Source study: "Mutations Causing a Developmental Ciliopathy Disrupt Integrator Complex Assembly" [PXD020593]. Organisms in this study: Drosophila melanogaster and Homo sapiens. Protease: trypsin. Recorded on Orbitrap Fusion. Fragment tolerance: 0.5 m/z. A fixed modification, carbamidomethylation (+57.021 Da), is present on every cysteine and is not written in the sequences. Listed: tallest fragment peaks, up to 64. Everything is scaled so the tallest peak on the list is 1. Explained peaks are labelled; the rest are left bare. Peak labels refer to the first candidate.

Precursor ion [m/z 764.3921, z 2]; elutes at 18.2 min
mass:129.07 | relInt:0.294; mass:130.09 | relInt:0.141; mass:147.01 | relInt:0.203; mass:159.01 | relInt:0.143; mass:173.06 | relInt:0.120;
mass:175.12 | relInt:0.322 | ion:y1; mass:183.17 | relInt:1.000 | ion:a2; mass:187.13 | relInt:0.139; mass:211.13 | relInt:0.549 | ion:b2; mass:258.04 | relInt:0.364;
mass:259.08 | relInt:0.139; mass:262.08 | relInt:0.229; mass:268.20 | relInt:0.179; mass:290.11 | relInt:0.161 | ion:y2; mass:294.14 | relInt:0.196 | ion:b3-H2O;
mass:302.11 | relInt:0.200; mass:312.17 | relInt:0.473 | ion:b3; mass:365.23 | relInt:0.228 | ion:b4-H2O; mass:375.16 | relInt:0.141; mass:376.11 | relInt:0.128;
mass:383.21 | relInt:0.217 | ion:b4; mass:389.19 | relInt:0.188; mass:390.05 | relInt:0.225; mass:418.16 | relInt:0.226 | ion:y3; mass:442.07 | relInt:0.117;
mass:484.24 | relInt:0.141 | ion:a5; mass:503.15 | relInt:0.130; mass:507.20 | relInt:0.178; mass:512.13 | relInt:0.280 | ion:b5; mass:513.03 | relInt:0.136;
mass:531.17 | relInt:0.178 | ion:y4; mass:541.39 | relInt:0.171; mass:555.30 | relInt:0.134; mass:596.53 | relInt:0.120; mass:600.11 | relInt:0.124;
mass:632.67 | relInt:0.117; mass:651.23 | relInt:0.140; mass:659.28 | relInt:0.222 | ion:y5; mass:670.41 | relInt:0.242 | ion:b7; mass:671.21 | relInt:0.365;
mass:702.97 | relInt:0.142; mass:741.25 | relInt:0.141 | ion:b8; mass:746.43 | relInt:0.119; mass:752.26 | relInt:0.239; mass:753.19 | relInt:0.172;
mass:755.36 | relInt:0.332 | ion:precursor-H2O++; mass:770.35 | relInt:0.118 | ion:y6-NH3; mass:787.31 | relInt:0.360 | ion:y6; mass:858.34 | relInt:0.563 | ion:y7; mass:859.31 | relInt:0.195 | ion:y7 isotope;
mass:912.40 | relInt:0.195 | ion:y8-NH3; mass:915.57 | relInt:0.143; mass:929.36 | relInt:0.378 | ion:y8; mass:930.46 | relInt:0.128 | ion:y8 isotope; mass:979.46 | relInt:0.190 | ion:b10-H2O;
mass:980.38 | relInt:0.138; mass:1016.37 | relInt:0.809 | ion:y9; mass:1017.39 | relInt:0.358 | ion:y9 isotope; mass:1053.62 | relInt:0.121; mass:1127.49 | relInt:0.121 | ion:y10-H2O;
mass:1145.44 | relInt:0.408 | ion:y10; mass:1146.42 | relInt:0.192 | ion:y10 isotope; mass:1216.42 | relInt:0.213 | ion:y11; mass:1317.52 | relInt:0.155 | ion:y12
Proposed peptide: PLTAESAAQQIQDR (confidence 0.99)
PTMs: none
Molecular formula: C63H106N20O24
Calculated mass: 1526.7689 Da
Explained intensity: 62%
Observed mass: 1526.770 Da
Order not shown by the fragments: P1-L2